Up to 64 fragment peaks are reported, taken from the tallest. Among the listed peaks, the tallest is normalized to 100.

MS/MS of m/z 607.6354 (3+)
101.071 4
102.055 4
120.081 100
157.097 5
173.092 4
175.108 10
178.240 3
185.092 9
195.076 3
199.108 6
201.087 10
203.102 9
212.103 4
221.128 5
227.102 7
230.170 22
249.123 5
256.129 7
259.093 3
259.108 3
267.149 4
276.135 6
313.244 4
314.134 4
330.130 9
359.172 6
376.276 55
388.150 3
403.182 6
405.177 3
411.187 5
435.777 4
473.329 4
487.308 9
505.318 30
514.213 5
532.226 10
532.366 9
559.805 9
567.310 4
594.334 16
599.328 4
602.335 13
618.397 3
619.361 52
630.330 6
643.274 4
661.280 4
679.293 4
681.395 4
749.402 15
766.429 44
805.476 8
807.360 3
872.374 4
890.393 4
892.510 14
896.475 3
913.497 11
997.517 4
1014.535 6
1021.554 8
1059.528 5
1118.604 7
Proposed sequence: TTAEEFQTFFNEK(tmt) 99%
Modified residues: a TMT 6/10/11-plex tag on K13
Chemical formula: C80[13C]4H122N17[15N]O27
Calculated mass: 1819.8831 Da
From protein: Prothrombin (F2, A0ABI7XSQ2)
Residues: 315-327
Species: Felis catus
Order not fixed by the main ion series: A3-E4, Q7-T8
Annotation:
101.071 4 imm Q
102.055 4 imm E
120.081 100 imm F
157.097 5 none
173.092 4 int TA
175.108 10 a_2
178.240 3 none
185.092 9 b_2-H2O
195.076 3 none
199.108 6 none
201.087 10 int AE
203.102 9 b_2
212.103 4 none
221.128 5 int TF-CO
227.102 7 none
230.170 22 intact tag
249.123 5 int TF
256.129 7 b_3-H2O
259.093 3 int EE
259.108 3 none
267.149 4 none
276.135 6 int FQ
313.244 4 none
314.134 4 none
330.130 9 int AEE
359.172 6 none
376.276 55 y_1
388.150 3 none
403.182 6 b_4
405.177 3 int EFQ
411.187 5 none
435.777 4 none
473.329 4 none
487.308 9 y_2-H2O
505.318 30 y_2
514.213 5 b_5-H2O
532.226 10 b_5
532.366 9 none
559.805 9 none
567.310 4 none
594.334 16 none
599.328 4 none
602.335 13 y_3-NH3
618.397 3 none
619.361 52 y_3
630.330 6 none
643.274 4 none
661.280 4 b_6-H2O
679.293 4 b_6
681.395 4 none
749.402 15 y_4-NH3
766.429 44 y_4
805.476 8 none
807.360 3 none
872.374 4 none
890.393 4 b_8-H2O
892.510 14 none
896.475 3 y_5-NH3
913.497 11 y_5
997.517 4 y_6-NH3
1014.535 6 none
1021.554 8 none
1059.528 5 none
1118.604 7 none

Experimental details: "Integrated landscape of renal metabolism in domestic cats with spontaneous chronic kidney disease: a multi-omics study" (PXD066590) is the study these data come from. Species sampled: Felis catus. Proteins were digested with trypsin. Analysis was carried out on Orbitrap Fusion Lumos.